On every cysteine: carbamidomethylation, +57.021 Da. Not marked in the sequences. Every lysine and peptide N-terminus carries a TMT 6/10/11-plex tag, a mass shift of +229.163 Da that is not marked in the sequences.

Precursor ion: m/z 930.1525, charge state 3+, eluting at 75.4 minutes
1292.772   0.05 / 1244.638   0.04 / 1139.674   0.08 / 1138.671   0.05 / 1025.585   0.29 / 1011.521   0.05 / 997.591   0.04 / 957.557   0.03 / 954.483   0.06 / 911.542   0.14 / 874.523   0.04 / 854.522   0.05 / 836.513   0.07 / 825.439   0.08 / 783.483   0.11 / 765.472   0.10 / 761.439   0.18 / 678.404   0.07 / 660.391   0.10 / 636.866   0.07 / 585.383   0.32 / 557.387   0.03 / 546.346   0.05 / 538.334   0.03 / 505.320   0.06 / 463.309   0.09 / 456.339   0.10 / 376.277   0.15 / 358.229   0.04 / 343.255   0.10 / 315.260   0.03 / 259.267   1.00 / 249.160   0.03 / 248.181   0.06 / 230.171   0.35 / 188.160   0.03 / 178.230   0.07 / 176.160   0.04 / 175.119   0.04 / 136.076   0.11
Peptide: AKEM[Oxidation]TVSN[Deamidated]IQQFYLEVQER - 0.20; else AKEM[Oxidation]TVSNIQQFYLEVQ[Deamidated]ER - 0.05; else AKEM[Oxidation]TVSNIQ[Deamidated]QFYLEVQER - 0.05; else AKEM[Oxidation]TVSNIQQ[Deamidated]FYLEVQER - 0.05
Measured neutral mass: 2787.436 Da
Labelled peaks (top candidate): immonium Y at 136.08 | y1 at 175.12 | tag ion at 230.17 | y18++ at 1244.64

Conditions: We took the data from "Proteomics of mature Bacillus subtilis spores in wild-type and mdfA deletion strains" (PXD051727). The material is from Bacillus subtilis PY79. The proteins were cleaved with trypsin. Mass spectrometer: Orbitrap Fusion.